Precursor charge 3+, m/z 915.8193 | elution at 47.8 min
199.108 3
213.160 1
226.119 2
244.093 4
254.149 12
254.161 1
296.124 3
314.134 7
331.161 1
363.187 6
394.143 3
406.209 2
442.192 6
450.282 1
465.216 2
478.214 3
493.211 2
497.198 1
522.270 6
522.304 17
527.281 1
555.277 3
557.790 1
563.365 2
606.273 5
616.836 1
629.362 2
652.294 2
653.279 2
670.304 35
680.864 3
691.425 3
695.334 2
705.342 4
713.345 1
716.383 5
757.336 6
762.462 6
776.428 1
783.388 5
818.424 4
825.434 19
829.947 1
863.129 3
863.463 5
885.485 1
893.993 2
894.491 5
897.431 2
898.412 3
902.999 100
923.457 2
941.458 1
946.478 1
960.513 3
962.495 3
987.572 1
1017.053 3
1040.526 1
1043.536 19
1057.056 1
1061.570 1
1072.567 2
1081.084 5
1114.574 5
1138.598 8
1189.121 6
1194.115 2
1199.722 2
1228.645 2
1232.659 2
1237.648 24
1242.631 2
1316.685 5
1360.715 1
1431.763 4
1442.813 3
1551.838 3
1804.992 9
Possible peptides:
* GTLPTDQLDPRPVIQAPQLVQDSEK (secure)
Mods: none | Calculated monoisotopic mass: 2744.4345 Da | Explained intensity: 78% | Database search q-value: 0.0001 | Taxon: Synechocystis sp.
Peak identities: 199.108 int(PT); 213.160 int(VI); 226.119 int(PQ); 244.093 int(DQ); 254.149 b3-18; 254.161 int(PR); 296.124 int(PTD-18); 314.134 int(PTD); 363.187 y3; 442.192 int(PTDQ); 450.282 int(PRPV); 478.214 y4; 522.270 y9(2+); 555.277 int(PTDQL); 557.790 y10(2+); 563.365 int(PRPVI); 606.273 y5; 670.304 int(PTDQLD); 691.425 int(PRPVIQ); 695.334 b7-18; 705.342 y6; 713.345 b7; 776.428 y14(2+); 818.424 y7; 825.434 y22(3+); 863.129 y23(3+); 863.463 y23(3+) M+1; 893.993 y16-18(2+); 894.491 y16-17(2+); 902.999 y16(2+); 941.458 b9; 946.478 y8; 960.513 y17(2+); 1017.053 y18(2+); 1043.536 y9; 1072.567 y19-17(2+); 1081.084 y19(2+); 1114.574 y10; 1138.598 y20(2+); 1189.121 y21(2+); 1228.645 y22-18(2+); 1237.648 y22(2+); 1242.631 y11; 1551.838 y14; 1804.992 y16

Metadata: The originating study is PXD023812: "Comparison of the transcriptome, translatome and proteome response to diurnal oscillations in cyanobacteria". The sample was taken from Synechocystis sp. PCC 6803 substr. GT-I. Sample details: strain: PCC 6803 substrain GT-I; material: cells; medium: BG-11; setting: turbidostat photobioreactor, artificial day-night light regime, 7% CO2. The digest was prepared with trypsin. The mass spectrometer used was Q Exactive HF, with HCD as the fragmentation method.